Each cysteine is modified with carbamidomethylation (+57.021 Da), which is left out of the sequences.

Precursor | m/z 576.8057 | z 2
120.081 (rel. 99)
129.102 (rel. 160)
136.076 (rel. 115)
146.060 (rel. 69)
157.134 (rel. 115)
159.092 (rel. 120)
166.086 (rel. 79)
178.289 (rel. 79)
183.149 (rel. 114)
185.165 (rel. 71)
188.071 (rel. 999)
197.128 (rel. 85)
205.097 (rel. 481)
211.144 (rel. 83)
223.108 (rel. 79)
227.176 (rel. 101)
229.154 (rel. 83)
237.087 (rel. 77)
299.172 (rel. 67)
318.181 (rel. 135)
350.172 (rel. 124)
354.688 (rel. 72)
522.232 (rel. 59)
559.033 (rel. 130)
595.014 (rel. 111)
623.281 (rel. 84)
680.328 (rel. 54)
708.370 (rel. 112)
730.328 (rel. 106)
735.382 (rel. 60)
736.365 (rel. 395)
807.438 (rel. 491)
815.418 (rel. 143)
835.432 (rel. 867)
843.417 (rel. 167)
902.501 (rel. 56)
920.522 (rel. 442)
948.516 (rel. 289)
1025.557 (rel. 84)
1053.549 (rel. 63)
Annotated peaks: 136.076 immonium Y, 159.092 immonium W, 205.097 y1, 223.108 a2, 318.181 y2, 522.232 b4, 623.281 b5, 708.370 a6, 736.365 b6, 807.438 a7, 835.432 b7, 902.501 y7, 920.522 a8, 948.516 b8
Sequence: SYDRTIVIW
Estimated confidence: high, 99%
Alternative assignments: nothing close
Modifications: none
Formula: C54H81N13O15
Calculated monoisotopic mass: 1151.5975 Da
Precursor error: -0.6 ppm
Share of listed intensity explained: 52%
Cleavages seen: 6 of 8
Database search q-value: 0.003
From protein: Nucleoporin SEH1 (npp-18, O45933)
Location: 83-91
Taxon: Caenorhabditis elegans
Precursor neutral mass: 1151.597 Da

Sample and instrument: Sample organism: Caenorhabditis elegans. Meiotic nuclei isolated from young adults; anti-HA immunoprecipitation of SYP-4::HA, SDS-PAGE, in-gel trypsin or chymotrypsin digestion; nanoLC C18 (HSS T3) coupled to Orbitrap Fusion Lumos, positive mode, data-dependent MS/MS; Mascot search with phospho (STY). Sample details: strain: syp-4::ha(ie29); gfp::cosa-1(meIs8); genotype: HA-tagged SYP-4, GFP-tagged COSA-1; material: meiotic nuclei from germline; time: young adult (48 hours after L1); medium: peptone-enriched nematode growth medium with E. coli OP50; treatment: bait: anti-HA antibody (SYP-4::HA); extract: anti-HA immunoprecipitation, in-gel digestion. The protease here was chymotrypsin.